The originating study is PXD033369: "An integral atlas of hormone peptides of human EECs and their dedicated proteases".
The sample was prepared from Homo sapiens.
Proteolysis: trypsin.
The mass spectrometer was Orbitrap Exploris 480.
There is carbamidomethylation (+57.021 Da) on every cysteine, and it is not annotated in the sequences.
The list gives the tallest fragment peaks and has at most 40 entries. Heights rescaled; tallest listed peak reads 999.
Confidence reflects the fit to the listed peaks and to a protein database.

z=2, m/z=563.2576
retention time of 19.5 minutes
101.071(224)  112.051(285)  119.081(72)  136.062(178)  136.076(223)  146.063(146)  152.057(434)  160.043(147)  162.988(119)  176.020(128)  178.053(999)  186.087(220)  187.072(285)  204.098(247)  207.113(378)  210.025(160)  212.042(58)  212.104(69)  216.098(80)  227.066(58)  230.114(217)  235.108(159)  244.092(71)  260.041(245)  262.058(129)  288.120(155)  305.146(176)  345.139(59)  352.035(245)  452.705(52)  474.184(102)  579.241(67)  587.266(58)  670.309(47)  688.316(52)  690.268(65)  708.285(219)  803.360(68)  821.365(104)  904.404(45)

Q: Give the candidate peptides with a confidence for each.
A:
1. AYSQEEITQG - 0.99

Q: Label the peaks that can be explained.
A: 101.071 is imm(Q) | 136.076 is imm(Y) | 186.087 is y2-H2O | 187.072 is y2-NH3 | 204.098 is y2 | 207.113 is a2 | 235.108 is b2 | 288.120 is y3-NH3 | 305.146 is y3 | 345.139 is SQE internal | 474.184 is SQEE internal | 579.241 is b5 | 690.268 is b6-H2O | 708.285 is b6 | 803.360 is b7-H2O | 821.365 is b7 | 904.404 is b8-H2O

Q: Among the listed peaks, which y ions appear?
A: y2 and y3.

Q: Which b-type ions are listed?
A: b2, b5, b6 and b7.